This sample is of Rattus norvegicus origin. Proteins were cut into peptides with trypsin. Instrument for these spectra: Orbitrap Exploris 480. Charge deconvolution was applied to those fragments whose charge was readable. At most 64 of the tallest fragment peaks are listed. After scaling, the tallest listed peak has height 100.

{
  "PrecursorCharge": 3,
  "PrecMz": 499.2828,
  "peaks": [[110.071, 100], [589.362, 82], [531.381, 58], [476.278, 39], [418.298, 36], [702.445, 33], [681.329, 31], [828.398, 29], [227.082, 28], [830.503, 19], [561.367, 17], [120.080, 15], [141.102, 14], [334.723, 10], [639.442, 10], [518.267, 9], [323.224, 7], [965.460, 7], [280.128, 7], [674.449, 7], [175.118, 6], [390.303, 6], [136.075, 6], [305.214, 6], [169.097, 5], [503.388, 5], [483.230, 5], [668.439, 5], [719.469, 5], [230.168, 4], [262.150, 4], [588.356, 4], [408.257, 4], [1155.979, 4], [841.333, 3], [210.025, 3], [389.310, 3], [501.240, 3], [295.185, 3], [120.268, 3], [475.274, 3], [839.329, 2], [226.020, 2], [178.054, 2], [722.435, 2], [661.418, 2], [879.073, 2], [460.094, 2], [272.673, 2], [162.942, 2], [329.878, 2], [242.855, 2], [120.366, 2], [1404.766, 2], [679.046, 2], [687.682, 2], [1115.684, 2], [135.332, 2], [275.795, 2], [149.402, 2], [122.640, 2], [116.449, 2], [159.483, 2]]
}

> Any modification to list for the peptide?
Yes, it carries a TMTpro tag on the N-terminus.

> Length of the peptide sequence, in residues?
9 residues long.

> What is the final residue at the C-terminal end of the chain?
Arginine [R].

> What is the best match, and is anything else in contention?
1) [TMTpro]-LLHFYQQSR 99%

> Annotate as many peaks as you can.
175.118 is y1; 262.150 is y2; 518.267 is y4; 681.329 is y5; 828.398 is y6; 965.460 is y7; 483.230 is y7(2+); 418.298 is b1; 531.381 is b2; 668.439 is b3; 334.723 is b3(2+); 408.257 is b4(2+); 501.240 is y4-17; 390.303 is a1; 503.388 is a2; 110.071 is imm(H); 120.080 is imm(F); 136.075 is imm(Y); 305.214 is whole tag